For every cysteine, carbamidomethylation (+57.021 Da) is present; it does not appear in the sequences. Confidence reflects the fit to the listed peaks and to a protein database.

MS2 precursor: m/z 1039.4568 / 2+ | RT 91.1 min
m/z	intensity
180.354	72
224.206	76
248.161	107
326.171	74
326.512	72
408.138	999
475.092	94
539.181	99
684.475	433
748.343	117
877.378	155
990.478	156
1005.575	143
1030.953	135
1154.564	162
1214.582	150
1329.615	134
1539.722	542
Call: YEDMPIDSHLEENQETK 99%
Molecular formula: C87H132N22O35S
Monoisotopic mass: 2076.8946 Da
Error: +2.1 ppm
Share of listed intensity explained: 72%
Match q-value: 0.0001
Order taken from the database: Y1-D3, P5-I6, S8-H9, E12-E15, T16-K17
Peak assignments: 248.161 -> y2, 326.171 -> internal PID, 408.138 -> b3, 539.181 -> b4, 748.343 -> y6, 877.378 -> y7, 990.478 -> y8, 1030.953 -> prec-NH3(2+), 1214.582 -> y10, 1329.615 -> y11, 1539.722 -> y13

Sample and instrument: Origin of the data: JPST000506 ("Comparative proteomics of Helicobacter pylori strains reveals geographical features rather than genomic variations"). The sample: organism: Helicobacter pylori. Digestion: trypsin.